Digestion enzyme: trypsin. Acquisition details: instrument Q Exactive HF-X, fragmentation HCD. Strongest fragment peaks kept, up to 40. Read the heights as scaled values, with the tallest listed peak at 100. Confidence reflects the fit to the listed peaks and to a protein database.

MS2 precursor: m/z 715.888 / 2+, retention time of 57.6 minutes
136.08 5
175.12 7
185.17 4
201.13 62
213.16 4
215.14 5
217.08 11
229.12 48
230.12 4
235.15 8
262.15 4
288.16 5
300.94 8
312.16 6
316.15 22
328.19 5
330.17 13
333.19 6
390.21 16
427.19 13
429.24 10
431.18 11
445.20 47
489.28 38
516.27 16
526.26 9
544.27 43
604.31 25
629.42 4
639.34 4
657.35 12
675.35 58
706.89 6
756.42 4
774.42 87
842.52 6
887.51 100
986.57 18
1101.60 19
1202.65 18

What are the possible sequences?
DITDVIVADVGASR (prob. 0.99)

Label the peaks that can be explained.
- 175.12: y1
- 185.17: VI-CO internal
- 201.13: a2
- 213.16: VI internal
- 215.14: IT internal
- 217.08: TD internal
- 229.12: b2
- 262.15: y2
- 312.16: b3-H2O
- 316.15: TDV internal
- 328.19: DVI internal
- 330.17: b3
- 333.19: y3
- 390.21: y4
- 427.19: b4-H2O
- 429.24: ITDV internal
- 445.20: b4
- 489.28: y5
- 516.27: a5
- 526.26: b5-H2O
- 544.27: b5
- 604.31: y6
- 639.34: b6-H2O
- 657.35: b6
- 675.35: y7
- 756.42: b7
- 774.42: y8
- 887.51: y9
- 986.57: y10
- 1101.60: y11
- 1202.65: y12